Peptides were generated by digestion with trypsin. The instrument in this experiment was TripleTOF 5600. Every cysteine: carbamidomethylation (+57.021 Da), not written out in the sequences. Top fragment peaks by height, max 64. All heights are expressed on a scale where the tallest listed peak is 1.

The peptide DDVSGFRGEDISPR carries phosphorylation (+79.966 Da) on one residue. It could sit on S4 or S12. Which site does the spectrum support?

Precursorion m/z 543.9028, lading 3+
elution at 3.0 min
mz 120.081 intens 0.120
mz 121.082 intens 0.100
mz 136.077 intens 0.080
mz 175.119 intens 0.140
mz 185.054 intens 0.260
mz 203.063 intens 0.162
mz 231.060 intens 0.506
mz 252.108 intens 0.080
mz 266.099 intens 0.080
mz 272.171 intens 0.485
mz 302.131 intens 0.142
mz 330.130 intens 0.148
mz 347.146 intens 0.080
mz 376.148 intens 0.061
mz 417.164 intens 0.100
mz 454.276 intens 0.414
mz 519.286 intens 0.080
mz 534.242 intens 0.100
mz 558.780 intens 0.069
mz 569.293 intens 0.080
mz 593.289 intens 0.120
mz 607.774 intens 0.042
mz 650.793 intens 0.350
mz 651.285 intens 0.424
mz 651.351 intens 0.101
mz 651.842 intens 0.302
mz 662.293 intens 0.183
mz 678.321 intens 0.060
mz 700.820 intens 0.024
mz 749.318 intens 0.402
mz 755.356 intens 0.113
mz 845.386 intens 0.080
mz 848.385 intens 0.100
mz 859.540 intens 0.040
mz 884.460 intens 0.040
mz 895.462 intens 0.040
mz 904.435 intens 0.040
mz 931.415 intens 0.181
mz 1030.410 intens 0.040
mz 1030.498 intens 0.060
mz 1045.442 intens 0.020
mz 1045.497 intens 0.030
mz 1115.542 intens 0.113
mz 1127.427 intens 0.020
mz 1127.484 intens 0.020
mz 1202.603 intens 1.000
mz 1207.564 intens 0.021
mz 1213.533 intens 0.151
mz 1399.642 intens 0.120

The site that agrees with b4+ at 417.164 and y10+ at 1213.533 is S12 and not S4. The modification is placed on S12, which gives DDVSGFRGEDIS[+79.9663]PR.

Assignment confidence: near certain
Assigned peaks: 120.08 Imm-F, 175.12 y1+, 203.06 a2+, 231.06 b2+, 272.17 y2+, 302.13 a3+, 330.13 b3+, 417.16 b4+, 454.28 y4-H3PO4+, 534.24 y4-H2O+, 569.29 y5-H3PO4+, 650.79 y11++, 749.32 y13-NH3++, 755.36 y7-H3PO4+, 1115.54 y10-H3PO4+, 1202.60 y11-H3PO4+, 1213.53 y10+, 1399.64 y12+